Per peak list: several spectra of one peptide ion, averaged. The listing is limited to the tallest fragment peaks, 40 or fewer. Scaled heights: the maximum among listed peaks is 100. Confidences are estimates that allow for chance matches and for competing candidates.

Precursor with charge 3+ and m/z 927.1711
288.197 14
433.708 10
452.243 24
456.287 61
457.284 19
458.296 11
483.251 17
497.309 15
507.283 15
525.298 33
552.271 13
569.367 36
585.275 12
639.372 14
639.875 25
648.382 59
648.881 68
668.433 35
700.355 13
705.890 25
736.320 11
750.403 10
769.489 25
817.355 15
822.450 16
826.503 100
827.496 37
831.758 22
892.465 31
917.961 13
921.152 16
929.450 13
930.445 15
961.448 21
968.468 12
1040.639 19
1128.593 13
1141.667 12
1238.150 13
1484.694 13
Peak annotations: y2 = 288.197, y4 = 456.287, y4 13C = 457.284, b6-H2O = 507.283, b6 = 525.298, internal PASPQA = 552.271, y5 = 569.367, y13-H2O^2 = 639.372, y13-NH3^2 = 639.875, y13^2 = 648.382, y13^2 13C = 648.881, y6 = 668.433, y14^2 = 705.890, b8 = 750.403, y7 = 769.489, y8 = 826.503, y8 13C = 827.496, b10 = 892.465, prec-H2O^3 = 921.152, y10 = 1040.639, y11 = 1141.667, b16 = 1484.694
Putative peptide: LGVPASPQAAGSGYIDPGTLTGTVIPAIR
Probability correct: 90%
Other candidates: n/a
PTMs: none; Theoretical neutral mass: 2778.4916 Da; Intensity explained: 72%; Bonds covered: 13 of 28

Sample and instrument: This sample is of Zea mays origin. Precursor fragmentation: CID.